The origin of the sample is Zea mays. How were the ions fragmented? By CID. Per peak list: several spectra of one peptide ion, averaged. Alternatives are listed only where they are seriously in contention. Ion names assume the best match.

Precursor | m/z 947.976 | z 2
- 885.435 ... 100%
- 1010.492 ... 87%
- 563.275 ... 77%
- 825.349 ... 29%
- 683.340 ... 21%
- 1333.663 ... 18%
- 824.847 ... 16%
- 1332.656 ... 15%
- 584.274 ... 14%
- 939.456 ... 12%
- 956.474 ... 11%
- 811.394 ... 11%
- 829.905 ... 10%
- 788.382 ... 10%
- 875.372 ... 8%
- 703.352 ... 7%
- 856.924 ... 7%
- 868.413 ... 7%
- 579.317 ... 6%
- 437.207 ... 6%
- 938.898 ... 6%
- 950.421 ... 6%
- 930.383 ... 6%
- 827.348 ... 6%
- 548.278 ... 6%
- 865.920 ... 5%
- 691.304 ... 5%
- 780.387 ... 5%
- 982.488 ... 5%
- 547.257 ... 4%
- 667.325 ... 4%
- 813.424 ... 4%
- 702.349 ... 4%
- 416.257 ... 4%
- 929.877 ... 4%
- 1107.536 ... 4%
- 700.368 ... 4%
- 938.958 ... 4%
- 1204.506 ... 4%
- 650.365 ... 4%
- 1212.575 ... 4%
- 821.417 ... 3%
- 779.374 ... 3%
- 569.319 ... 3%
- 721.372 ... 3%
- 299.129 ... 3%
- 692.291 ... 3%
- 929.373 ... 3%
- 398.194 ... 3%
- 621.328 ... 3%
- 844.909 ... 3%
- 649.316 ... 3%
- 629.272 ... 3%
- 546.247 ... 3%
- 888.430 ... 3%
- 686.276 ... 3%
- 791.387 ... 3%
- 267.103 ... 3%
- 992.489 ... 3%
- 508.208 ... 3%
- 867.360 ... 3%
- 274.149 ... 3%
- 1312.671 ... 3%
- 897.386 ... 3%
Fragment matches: 563.28: y5; 788.38: y7; 885.44: y8; 956.47: y9; 1212.58: y11; 267.10: b2; 437.21: b4; 584.27: b5; 683.34: b6; 811.39: b7; 939.46: b8; 1010.49: b9; 1107.54: b10; 1332.66: b12; 779.37: b14^2+; 829.91: b15^2+; 546.25: y5-NH3; 868.41: y8-NH3; 992.49: b9-H2O; 856.92: b16-NH3^2+; 982.49: a9; 938.96: precursor-H2O^2+; 398.19: internal PQTA; 548.28: internal PPQPQ; 649.32: internal PPQPQT; 1333.66: b12 isotope
Top hit: HEAVFVQQAPPQPQTAF [0.99]
Mods: none; Residues whose order the peaks leave open: H1-E2, A3-V4, P11-Q12, P13-Q14, A16-F17